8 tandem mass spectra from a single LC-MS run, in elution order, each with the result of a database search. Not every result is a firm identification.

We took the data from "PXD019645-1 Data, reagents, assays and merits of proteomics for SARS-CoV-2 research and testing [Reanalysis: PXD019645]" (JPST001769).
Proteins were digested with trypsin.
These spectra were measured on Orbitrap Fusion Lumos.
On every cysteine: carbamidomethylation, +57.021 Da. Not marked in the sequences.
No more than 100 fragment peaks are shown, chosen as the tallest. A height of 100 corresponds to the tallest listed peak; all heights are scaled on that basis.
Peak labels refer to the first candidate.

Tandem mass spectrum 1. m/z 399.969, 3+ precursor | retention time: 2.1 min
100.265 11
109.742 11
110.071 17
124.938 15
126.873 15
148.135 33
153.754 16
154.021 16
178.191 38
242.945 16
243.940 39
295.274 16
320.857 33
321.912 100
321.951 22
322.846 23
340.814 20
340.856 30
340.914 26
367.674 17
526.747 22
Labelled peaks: -
Suggested sequence: no peptide assigned

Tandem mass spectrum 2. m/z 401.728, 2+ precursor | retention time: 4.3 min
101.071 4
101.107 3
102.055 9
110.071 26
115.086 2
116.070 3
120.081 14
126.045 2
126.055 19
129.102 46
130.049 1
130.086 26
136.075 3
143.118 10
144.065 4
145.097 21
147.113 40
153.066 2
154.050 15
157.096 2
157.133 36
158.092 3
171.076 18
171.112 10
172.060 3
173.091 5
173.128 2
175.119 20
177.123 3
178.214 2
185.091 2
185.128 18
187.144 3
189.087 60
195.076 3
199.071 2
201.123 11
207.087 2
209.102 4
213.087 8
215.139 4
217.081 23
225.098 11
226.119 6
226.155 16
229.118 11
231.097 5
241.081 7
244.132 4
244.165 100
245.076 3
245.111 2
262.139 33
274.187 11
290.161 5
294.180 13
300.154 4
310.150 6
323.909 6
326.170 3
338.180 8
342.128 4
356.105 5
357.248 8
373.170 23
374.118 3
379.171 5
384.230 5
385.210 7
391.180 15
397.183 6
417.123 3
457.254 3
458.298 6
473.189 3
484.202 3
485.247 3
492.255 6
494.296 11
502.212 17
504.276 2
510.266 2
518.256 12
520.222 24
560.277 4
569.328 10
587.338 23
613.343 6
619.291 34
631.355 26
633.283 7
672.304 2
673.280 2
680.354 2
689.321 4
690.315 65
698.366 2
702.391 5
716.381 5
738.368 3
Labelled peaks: -
Suggested sequence: no confident match

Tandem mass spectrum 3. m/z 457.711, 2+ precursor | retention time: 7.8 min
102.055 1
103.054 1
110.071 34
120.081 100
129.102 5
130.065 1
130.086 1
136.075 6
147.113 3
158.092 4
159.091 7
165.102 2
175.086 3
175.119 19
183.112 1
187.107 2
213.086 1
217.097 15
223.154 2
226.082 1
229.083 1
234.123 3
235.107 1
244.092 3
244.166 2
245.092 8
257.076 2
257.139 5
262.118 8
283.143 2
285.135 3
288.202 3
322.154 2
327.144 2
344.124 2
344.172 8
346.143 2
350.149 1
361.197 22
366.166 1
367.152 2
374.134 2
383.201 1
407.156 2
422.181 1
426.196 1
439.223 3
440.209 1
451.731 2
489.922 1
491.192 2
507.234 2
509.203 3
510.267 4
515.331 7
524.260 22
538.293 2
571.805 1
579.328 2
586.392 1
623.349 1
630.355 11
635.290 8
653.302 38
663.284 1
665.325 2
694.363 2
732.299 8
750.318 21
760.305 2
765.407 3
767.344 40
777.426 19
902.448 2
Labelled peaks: -
Suggested sequence: not identified

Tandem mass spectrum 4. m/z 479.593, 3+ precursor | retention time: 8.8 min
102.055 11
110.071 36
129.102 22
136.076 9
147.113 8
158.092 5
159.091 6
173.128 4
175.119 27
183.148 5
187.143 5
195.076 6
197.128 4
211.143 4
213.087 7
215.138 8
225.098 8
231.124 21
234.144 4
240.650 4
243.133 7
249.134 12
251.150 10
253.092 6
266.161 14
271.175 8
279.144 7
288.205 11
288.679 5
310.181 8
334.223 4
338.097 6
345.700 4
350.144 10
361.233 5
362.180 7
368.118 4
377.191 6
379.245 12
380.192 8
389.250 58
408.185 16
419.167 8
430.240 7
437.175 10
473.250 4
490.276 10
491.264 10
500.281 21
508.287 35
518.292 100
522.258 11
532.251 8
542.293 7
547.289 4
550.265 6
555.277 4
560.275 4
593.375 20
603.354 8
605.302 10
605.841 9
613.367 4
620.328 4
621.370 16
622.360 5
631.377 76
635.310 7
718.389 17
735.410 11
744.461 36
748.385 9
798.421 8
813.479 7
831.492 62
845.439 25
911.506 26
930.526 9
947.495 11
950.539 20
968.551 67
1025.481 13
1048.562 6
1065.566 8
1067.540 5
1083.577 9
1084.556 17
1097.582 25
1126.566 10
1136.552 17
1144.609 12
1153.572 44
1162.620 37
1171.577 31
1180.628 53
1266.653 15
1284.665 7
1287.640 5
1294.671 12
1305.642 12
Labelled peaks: -
Suggested sequence: no peptide assigned

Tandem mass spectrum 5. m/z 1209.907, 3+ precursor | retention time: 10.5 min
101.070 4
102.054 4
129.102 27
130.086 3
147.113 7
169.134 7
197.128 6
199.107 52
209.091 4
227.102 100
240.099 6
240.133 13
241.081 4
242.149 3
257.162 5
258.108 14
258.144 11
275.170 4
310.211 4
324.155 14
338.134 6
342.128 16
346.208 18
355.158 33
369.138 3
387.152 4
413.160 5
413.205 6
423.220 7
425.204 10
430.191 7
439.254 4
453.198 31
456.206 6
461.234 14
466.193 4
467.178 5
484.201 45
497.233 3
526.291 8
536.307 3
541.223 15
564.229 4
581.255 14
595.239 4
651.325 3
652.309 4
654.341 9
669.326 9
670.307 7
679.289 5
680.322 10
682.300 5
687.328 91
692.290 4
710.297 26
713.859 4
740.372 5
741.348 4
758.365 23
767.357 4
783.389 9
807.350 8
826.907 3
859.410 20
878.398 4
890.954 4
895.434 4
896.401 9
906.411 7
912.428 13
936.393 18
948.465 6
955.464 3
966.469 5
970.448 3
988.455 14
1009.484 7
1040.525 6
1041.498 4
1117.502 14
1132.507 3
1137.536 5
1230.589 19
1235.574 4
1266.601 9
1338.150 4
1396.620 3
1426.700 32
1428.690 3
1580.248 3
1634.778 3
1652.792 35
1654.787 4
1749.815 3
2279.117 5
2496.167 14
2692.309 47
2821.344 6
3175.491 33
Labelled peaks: -
Suggested sequence: unidentified

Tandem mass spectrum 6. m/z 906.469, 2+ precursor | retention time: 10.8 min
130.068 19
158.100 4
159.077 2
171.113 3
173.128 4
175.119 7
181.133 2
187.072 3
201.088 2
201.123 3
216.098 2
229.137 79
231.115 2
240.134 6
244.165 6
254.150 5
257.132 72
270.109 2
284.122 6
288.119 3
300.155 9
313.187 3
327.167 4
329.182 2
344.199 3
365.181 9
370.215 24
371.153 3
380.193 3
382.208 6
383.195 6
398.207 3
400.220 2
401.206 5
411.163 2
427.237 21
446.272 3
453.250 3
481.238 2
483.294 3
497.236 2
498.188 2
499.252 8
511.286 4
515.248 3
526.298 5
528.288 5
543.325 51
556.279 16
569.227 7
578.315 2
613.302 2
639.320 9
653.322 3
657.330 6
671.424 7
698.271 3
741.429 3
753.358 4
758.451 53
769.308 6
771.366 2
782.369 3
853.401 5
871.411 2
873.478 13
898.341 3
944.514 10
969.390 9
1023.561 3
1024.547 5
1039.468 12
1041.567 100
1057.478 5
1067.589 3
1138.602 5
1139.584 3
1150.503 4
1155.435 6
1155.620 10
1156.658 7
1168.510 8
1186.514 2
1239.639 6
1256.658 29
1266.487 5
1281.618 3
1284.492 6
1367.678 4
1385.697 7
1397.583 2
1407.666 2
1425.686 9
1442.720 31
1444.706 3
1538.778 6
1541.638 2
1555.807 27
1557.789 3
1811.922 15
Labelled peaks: -
Suggested sequence: unknown

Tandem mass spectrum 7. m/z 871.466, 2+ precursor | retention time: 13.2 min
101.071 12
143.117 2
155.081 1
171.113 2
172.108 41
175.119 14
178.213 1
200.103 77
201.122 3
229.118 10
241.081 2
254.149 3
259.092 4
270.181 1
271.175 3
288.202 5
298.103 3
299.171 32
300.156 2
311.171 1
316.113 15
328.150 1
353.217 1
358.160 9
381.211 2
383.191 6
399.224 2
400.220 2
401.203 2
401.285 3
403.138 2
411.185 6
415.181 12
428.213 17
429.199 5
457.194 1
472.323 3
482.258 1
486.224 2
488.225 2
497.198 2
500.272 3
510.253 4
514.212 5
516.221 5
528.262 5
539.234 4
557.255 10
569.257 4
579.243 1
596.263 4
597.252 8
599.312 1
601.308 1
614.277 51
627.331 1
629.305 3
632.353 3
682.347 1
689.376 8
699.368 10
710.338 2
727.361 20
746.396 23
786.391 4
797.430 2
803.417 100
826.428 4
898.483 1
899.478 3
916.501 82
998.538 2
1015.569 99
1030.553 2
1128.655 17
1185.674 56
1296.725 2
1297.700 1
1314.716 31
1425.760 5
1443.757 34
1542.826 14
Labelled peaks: -
Suggested sequence: no reliable match

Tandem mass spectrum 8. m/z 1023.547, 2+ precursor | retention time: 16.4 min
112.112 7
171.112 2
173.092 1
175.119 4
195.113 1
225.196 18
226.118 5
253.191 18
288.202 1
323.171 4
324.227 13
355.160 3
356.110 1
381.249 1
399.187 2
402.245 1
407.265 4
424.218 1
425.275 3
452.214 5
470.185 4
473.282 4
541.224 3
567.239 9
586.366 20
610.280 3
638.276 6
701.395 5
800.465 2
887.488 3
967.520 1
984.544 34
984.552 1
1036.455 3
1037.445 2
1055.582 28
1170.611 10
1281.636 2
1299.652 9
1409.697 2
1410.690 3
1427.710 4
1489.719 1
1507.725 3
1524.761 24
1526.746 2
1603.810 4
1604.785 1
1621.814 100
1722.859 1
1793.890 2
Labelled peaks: -
Suggested sequence: no reliable match